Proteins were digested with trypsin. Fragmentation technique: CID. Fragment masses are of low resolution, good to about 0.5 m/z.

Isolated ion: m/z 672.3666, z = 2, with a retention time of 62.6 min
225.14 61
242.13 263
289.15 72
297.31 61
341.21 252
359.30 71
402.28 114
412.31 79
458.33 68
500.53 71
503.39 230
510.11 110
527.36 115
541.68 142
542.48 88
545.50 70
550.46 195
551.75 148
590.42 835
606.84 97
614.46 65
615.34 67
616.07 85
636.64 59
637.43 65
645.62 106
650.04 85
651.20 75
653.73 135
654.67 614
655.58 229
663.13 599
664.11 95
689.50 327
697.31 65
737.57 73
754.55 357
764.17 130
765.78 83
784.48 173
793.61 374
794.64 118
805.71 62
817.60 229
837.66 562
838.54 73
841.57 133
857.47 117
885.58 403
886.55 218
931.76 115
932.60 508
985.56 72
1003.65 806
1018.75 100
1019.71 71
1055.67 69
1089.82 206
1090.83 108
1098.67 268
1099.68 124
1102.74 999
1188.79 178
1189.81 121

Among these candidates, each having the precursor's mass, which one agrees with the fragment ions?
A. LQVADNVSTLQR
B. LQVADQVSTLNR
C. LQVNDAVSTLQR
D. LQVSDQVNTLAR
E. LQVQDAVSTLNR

LQVADQVSTLNR, listed as B.

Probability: 99%
Ion assignments:
225.14	b2-NH3
242.13	b2
289.15	y2
341.21	b3
402.28	y3
412.31	b4
503.39	y4
527.36	b5
590.42	y5
616.07	y11++
637.43	b6-H2O
663.13	precursor-H2O++
689.50	y6
737.57	b7-NH3
754.55	b7
817.60	y7
841.57	b8
932.60	y8
985.56	y9-H2O
1003.65	y9
1055.67	b10
1102.74	y10